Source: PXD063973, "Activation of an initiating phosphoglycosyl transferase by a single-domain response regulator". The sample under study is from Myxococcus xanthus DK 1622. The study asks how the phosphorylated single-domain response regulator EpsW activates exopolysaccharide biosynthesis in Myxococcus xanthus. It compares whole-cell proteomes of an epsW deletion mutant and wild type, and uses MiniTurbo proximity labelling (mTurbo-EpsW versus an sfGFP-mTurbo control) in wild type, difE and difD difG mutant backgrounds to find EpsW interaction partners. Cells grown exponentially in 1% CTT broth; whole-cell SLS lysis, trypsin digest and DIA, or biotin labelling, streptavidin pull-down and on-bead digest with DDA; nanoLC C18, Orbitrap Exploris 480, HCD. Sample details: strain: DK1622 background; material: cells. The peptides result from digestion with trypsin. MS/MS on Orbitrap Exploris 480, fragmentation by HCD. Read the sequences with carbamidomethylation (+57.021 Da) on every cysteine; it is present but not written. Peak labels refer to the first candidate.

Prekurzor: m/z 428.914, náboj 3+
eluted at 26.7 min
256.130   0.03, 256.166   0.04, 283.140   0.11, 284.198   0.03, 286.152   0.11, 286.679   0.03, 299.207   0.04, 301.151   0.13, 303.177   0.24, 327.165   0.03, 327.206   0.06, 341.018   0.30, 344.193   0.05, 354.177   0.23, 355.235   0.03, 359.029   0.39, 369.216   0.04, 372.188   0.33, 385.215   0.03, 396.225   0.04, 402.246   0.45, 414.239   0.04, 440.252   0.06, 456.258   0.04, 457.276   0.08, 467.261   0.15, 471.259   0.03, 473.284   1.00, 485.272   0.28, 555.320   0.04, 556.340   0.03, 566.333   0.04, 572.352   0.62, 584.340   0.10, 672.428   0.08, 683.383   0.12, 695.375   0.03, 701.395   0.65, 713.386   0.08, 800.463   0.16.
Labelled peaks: y2+ = 303.177 | y3+ = 402.246 | y4+ = 473.284 | y5+ = 572.352 | y5++ = 286.679 | y6+ = 701.395 | y7+ = 800.463 | y8++ = 457.276 | b4+ = 301.151 | b5+ = 372.188 | b6+ = 485.272 | b7+ = 584.340 | b8+ = 713.386 | y2-NH3+ = 286.152 | y4-NH3+ = 456.258 | y5-NH3+ = 555.320 | y6-H2O+ = 683.383 | b4-H2O+ = 283.140 | b5-H2O+ = 354.177 | b6-H2O+ = 467.261 | b7-H2O+ = 566.333 | b8-H2O+ = 695.375 | a5+ = 344.193 | AAL internal = 256.166 | ALV internal = 284.198 | AALV internal = 355.235
Sequences that fit:
  SAAAALVEVAVQR: 0.99
Formula: C55H97N17O18
Intensity explained: 81%
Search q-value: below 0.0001
From protein: Protein phosphatase/cyclic nucleotide-binding domain protein (MXAN_4398, Q1D452)
Residues: 80-92
Taxon: Myxococcus xanthus
Residues the ladder does not order: S1-A4, Q12-R13